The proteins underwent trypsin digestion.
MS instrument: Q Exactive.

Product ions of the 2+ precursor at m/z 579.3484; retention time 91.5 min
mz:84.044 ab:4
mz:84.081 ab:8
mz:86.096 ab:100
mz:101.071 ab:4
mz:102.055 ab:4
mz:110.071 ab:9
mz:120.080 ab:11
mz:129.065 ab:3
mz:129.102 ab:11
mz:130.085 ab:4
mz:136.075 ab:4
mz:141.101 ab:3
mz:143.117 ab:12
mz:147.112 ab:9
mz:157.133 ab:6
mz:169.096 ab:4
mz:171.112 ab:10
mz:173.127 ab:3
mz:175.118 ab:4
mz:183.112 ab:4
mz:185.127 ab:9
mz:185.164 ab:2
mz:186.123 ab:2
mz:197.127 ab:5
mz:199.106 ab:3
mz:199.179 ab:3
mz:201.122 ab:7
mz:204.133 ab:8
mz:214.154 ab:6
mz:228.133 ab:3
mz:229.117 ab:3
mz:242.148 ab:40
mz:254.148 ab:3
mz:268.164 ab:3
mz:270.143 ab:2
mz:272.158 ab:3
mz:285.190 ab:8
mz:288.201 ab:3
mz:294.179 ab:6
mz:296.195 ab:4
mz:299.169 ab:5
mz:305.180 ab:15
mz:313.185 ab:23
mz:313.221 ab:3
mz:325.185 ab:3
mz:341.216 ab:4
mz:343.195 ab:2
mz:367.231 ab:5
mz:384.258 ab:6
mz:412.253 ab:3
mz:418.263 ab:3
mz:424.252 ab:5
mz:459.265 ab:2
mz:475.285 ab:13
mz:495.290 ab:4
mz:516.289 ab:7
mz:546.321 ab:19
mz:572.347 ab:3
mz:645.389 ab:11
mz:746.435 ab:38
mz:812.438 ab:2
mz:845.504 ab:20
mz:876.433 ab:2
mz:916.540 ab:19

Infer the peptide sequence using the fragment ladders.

The precursor appears at m/z 579.3484 with charge 2+; its neutral mass is 1156.682 Da.

With water plus a proton (19.018) as the starting point, the y ladder from the C-terminus reads:
y1 147.112: +128.094 = K
y2 204.133: +57.021 = G
y3 305.180: +101.047 = T
y4 418.263: +113.083 = L/I
y5 475.285: +57.022 = G
y6 546.321: +71.036 = A
y7 645.389: +99.068 = V
y8 746.435: +101.046 = T
y9 845.504: +99.069 = V
y10 916.540: +71.036 = A
How far from the last y ion to MH+? 241.15 = a gap, perhaps L/I + Q

From a start of one proton (1.007), the b ions read from the N-terminal end:
b? 129.065: +128.058 = a gap, perhaps Q, or A + G
b? 242.148: +113.083 = L/I
b? 313.185: +71.037 = A
b? 412.253: +99.068 = V

Sequence with mass gaps: [gap 128.058]LAVTVAGLTGK. L = Leu or Ile.

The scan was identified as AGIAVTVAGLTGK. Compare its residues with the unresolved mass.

AG weighs 128.059, for the gap of 128.058.
Its calculated mass is 1156.682 Da, and the precursor gives 1156.682.

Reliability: high, 99%
Annotated peaks:
imm(L/I) 86.096
b3 242.148
y8 746.435
b4 313.185
y9 845.504
y10 916.540
y6 546.321
y3 305.180
y5 475.285
internal GI-CO 143.117
y7 645.389
y1-H2O 129.102
internal GI 171.112
internal IA 185.127
y1 147.112
y2 204.133
a4 285.190
imm(K-NH3) 84.081
internal VT 201.122
a5 384.258
internal IA-CO 157.133
a3 214.154
internal VT-H2O 183.112
b6-H2O 495.290
a2 101.071
y1-NH3 130.085
internal GIAV 341.216
y4 418.263
internal AVT 272.158
b5 412.253
internal AVT-H2O 254.148
internal VAG 228.133
b2 129.065
internal VT-CO 173.127
y2-H2O 186.123
internal AGLT 343.195